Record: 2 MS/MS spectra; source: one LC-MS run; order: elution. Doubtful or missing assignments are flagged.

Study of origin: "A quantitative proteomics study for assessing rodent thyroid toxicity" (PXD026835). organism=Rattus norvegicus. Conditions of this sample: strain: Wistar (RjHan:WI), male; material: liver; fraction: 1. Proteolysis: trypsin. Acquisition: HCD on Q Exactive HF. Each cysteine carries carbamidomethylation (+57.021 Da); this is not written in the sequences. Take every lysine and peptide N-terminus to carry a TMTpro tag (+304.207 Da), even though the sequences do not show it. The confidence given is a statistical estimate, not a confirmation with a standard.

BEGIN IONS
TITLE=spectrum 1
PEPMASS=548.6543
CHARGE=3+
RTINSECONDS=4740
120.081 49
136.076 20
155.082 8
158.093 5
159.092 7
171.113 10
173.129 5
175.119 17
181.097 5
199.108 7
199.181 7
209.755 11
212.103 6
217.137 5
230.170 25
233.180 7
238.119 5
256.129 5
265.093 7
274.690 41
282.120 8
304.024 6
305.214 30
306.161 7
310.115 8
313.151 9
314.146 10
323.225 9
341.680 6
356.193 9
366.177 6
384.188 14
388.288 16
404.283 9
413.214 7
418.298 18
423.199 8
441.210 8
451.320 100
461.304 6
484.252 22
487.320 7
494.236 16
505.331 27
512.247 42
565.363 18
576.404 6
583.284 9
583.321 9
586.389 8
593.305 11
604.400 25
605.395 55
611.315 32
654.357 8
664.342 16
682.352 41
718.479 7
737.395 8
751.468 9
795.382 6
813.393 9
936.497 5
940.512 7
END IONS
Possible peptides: unassigned

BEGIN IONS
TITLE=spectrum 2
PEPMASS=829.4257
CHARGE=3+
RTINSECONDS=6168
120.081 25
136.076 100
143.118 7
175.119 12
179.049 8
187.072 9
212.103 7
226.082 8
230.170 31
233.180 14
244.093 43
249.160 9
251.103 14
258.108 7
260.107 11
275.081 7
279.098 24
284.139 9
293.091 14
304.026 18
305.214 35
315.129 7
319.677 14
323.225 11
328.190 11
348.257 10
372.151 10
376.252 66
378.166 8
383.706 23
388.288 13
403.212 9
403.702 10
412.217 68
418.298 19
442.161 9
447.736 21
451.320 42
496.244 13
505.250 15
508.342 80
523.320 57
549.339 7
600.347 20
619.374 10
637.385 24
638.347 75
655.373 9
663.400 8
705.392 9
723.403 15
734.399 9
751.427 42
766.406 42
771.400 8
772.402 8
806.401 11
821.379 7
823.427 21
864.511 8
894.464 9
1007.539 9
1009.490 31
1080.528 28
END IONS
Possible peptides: none found